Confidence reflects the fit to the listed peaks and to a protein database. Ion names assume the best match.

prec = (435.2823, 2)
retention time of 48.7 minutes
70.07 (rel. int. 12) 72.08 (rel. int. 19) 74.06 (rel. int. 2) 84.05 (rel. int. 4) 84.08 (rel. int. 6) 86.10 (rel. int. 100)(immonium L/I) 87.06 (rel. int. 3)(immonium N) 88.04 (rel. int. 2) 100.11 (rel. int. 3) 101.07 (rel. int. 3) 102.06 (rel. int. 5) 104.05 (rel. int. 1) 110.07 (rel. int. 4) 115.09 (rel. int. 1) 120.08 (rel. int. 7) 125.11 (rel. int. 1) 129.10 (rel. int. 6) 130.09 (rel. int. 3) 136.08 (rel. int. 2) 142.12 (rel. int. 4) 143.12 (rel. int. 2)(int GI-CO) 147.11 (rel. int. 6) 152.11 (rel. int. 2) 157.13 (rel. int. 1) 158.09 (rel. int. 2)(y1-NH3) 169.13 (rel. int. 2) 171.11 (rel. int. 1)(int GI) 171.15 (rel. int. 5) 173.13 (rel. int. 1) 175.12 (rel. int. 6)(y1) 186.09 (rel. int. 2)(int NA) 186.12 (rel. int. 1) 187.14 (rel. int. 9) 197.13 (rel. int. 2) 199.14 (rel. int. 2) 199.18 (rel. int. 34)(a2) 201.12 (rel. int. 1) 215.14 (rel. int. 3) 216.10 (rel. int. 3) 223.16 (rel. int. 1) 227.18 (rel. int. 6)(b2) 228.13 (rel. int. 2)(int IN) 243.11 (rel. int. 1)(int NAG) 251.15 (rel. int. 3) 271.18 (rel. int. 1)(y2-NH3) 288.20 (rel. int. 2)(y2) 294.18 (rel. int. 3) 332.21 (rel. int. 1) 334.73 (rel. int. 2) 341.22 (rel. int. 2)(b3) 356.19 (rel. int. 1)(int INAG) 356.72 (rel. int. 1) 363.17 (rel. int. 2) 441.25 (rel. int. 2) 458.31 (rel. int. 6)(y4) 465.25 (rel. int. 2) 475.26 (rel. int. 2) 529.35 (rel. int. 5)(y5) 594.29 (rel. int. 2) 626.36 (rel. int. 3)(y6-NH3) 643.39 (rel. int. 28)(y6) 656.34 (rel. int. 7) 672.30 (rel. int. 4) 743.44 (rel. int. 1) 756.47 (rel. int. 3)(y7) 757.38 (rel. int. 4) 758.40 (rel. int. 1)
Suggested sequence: LINAGIIR (prob. 99%)
Modifications: none
Matched intensity: 56%
Bonds covered: 6 of 7
Observed mass: 868.550 Da

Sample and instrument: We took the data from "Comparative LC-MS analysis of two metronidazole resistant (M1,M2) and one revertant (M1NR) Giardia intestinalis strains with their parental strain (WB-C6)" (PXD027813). Sample: Giardia lamblia ATCC 50803. Digestion enzyme: trypsin. Acquisition details: instrument Q Exactive Plus, fragmentation HCD.